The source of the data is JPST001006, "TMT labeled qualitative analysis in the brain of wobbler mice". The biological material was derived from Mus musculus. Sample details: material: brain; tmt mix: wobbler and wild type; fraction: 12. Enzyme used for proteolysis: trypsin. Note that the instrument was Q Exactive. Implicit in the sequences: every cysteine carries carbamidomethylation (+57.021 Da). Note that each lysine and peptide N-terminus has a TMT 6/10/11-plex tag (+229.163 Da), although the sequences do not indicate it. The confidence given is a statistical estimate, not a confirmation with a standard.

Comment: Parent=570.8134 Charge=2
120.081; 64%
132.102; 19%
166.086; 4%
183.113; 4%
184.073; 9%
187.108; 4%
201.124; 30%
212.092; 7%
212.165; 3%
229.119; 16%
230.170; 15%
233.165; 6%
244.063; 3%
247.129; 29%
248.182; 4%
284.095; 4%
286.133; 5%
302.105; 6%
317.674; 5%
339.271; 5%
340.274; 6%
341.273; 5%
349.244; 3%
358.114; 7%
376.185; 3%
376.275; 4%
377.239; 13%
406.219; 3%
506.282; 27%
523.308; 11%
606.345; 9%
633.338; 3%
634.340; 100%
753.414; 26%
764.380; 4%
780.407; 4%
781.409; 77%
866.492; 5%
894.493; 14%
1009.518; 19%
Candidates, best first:
1. FEQFLDI (near certain, 99%)
Modifications: only the fixed ones
Elemental formula: C52[13C]4H82N9[15N]O15
Calculated monoisotopic mass: 1139.6066 Da
Precursor mass error: +5.0 ppm
Matched intensity: 76%
Bond coverage: 6 of 6
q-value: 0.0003
Protein match: Protein kinase C delta type (Prkcd, P28867)
Protein's organism: Mus musculus
Order not shown by the fragments: none
Labelled peaks: [(132.10, "y1 +I"), (247.13, "y2 +D"), (764.38, "y6"), (377.24, "b1 +F"), (506.28, "b2 +E"), (634.34, "b3 +Q"), (781.41, "b4 +F"), (894.49, "b5 +L"), (1009.52, "b6 +D"), (229.12, "y2-H2O"), (349.24, "a1"), (606.35, "a3"), (753.41, "a4"), (866.49, "a5"), (376.19, "internal FLD"), (120.08, "F immonium"), (230.17, "cleaved tag")]